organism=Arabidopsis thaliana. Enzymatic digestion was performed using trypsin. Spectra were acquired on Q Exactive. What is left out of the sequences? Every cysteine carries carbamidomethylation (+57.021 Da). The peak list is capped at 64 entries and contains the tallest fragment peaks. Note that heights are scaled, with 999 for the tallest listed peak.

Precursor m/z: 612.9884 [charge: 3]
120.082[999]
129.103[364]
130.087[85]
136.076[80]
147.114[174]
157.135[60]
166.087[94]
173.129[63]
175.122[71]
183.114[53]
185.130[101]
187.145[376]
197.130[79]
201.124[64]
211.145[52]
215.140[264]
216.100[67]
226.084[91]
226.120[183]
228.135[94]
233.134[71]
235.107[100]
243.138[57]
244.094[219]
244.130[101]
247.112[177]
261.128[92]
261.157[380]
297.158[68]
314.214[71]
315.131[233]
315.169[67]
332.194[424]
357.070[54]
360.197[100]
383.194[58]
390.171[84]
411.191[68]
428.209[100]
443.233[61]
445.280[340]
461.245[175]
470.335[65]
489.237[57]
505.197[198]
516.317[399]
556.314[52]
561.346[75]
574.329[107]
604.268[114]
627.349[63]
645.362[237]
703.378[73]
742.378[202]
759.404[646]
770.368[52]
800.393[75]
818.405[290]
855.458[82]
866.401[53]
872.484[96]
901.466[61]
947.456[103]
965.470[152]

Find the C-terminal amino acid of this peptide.
It is lysine (K).

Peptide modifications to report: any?
Yes, the following: oxidation on M4.

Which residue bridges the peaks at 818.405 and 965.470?
Gap of 147.065 observed, consistent with residue mass 147.068 for phenylalanine (F).

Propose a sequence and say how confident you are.
TLVM[Oxidation]LEDFLNEALANK (99%)

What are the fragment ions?
F immonium = 120.082, y1-H2O = 129.103, y1-NH3 = 130.087, y1 = 147.114, int. AL-CO = 157.135, int. AL = 185.130, a2 = 187.145, b2-H2O = 197.130, b2 = 215.140, int. NE-CO = 216.100, int. NE-H2O = 226.084, int. LN = 228.135, int. M[Oxidation]L-CO = 233.134, int. NE = 244.094, y2-NH3 = 244.130, int. VM[Oxidation] = 247.112, int. M[Oxidation]L = 261.128, y2 = 261.157, int. NEA = 315.131, y3-NH3 = 315.169, y3 = 332.194, int. LVM[Oxidation] = 360.197, int. M[Oxidation]LE = 390.171, b4-H2O = 443.233, y4 = 445.280, b4 = 461.245, int. VM[Oxidation]LE = 489.237, int. M[Oxidation]LED = 505.197, y5 = 516.317, b5-H2O = 556.314, b5 = 574.329, y6-H2O = 627.349, y6 = 645.362, b6 = 703.378, y7-NH3 = 742.378, y7 = 759.404, b7-H2O = 800.393, b7 = 818.405, y8-NH3 = 855.458, y8 = 872.484, b8-CH4SO = 901.466, b8-H2O = 947.456, b8 = 965.470

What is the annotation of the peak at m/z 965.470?
The m/z 965.470 peak is b8, meaning the first 8 residues (TLVMLEDF), charge 1+.